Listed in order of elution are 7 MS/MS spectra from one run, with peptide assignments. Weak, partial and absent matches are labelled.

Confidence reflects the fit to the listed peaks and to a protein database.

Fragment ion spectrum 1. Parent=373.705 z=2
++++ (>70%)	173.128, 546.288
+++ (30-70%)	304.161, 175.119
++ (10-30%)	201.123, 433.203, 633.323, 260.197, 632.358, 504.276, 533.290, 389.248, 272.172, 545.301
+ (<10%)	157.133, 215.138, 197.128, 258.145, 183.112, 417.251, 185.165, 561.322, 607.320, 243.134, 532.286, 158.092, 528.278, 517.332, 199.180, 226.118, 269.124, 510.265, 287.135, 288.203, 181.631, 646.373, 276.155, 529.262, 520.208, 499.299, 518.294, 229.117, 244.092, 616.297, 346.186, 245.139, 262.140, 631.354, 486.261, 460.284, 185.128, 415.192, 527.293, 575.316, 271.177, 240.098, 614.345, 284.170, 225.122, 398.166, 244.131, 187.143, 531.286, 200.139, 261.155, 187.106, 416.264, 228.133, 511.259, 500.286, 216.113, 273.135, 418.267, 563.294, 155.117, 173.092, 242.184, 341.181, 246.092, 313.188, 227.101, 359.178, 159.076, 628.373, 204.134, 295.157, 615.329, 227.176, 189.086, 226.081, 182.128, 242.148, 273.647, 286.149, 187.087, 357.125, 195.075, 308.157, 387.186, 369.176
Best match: unknown

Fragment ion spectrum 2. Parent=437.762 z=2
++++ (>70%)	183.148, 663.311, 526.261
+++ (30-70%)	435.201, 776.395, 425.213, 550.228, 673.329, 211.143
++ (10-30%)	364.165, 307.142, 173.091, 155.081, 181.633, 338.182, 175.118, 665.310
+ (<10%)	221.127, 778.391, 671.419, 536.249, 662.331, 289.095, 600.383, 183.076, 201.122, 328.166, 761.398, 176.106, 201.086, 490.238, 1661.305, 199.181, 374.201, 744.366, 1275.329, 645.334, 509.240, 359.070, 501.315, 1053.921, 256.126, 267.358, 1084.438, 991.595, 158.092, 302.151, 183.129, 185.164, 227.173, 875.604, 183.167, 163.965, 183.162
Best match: unidentified

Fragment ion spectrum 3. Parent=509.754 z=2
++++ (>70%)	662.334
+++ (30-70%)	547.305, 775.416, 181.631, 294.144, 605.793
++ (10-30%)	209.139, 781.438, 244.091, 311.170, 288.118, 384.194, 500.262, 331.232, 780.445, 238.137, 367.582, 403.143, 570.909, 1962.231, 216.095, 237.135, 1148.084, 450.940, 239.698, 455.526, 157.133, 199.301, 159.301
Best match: ENIDSEALK
How sure: 0.90
Other candidates: n/a
Formula: C42H71N11O18; Monoisotopic mass: 1017.4979 Da
Fragment assignments: 331.232 = y3; 547.305 = y5; 662.334 = y6; 775.416 = y7; 244.091 = b2; 216.095 = a2; 288.118 = SEA internal; 403.143 = DSEA internal

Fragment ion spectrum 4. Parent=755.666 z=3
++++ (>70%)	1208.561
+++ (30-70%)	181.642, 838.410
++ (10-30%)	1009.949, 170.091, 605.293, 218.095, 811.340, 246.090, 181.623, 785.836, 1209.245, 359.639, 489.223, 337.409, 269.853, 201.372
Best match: no reliable match

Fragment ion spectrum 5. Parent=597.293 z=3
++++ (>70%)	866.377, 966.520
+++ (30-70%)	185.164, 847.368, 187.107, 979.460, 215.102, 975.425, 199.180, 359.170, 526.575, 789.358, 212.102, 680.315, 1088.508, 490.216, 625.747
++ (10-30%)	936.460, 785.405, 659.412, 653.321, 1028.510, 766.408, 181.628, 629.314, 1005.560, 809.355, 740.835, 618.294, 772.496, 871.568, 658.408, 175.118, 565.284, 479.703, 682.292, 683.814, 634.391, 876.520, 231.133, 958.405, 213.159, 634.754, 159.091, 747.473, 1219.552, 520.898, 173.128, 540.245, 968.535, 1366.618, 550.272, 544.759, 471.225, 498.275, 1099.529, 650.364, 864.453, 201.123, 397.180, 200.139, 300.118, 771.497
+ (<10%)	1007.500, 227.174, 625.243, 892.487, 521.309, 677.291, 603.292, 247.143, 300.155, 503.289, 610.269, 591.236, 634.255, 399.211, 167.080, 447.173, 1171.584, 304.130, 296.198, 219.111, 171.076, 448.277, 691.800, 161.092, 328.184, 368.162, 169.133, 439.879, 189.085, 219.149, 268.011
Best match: unidentified
A peptide near this m/z would explain some peaks: DVLGEDGFWR, charge 2, m/z 597.28; its peaks: 175.118 = y1; 215.102 = b2; 328.184 = b3; 565.284 = y4; 680.315 = y5; 809.355 = y6; 866.377 = y7; 979.460 = y8

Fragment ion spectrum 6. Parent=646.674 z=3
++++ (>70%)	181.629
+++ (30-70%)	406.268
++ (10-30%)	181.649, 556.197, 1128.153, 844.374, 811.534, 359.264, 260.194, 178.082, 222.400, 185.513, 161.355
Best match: LNTWHMDATGPELIVLK
How sure: 0.60
Other candidates: n/a
Fragment assignments: 260.194 = y2; 359.264 = y3; 811.534 = y7; 406.268 = y7 2+

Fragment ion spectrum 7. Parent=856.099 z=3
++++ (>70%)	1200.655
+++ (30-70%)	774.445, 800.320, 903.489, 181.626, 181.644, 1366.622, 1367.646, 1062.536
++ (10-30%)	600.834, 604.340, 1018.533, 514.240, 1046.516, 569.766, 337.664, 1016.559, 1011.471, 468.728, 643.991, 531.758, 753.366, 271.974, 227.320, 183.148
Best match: C[Carbamidomethyl]QTC[Carbamidomethyl]HLPLQLDPSLEGLSLTQR
How sure: 0.90
Other candidates: n/a
Formula: C108H180N32O36S2; Monoisotopic mass: 2565.2679 Da
Fragment assignments: 604.340 = y5; 774.445 = y7; 903.489 = y8; 1200.655 = y11; 600.834 = y11 2+; 800.320 = b6; 569.766 = b9 2+; 1366.622 = b11

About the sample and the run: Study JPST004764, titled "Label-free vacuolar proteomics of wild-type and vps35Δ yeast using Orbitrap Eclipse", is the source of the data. The specimen is from Saccharomyces cerevisiae. Experimental condition: strain: BY4741; material: isolated vacuoles; genotype: vps35 deletion; time: stationary phase. Protease for the digest: trypsin. For these measurements the instrument was Orbitrap Eclipse and fragmentation was done by HCD.